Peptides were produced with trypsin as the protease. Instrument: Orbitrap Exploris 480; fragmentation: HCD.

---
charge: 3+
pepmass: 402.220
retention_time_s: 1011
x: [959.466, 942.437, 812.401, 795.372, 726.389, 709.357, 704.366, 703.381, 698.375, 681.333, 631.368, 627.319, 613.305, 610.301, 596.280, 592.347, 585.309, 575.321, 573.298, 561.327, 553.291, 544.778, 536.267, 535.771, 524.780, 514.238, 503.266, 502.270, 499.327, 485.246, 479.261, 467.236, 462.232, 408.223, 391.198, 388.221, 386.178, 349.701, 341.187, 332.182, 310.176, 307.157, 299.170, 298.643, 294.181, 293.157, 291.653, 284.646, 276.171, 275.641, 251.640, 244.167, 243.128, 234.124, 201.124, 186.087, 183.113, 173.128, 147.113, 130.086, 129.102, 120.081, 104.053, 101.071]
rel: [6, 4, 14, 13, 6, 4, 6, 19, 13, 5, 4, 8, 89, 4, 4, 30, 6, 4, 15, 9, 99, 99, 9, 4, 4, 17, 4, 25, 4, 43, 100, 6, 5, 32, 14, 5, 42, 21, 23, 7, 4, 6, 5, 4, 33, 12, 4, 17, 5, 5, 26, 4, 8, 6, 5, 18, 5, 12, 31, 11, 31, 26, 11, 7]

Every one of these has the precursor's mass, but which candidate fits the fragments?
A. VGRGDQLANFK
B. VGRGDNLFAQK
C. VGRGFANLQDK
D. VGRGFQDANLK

Candidate A, VGRGDQLANFK. Number of matched b and y ions: 12 for A, 5 for B, 4 for C and 3 for D.

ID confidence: 99%
Assignments: 101.071 imm(Q) | 120.081 imm(F) | 129.102 a2 | 130.086 y1-NH3 | 147.113 y1 | 186.087 internal AN | 234.124 b5-H2O 2+ | 243.128 b5 2+ | 276.171 y2-H2O | 294.181 y2 | 298.643 b6-NH3 2+ | 299.170 internal LAN | 307.157 b6 2+ | 386.178 internal GRGD | 391.198 y3-NH3 | 408.223 y3 | 462.232 y4-NH3 | 467.236 b5-H2O | 479.261 y4 | 485.246 b5 | 524.780 y9 2+ | 544.778 y10-NH3 2+ | 553.291 y10 2+ | 575.321 y5-NH3 | 585.309 a6 | 592.347 y5 | 596.280 b6-NH3 | 613.305 b6 | 703.381 y6-NH3 | 709.357 b7-NH3 | 726.389 b7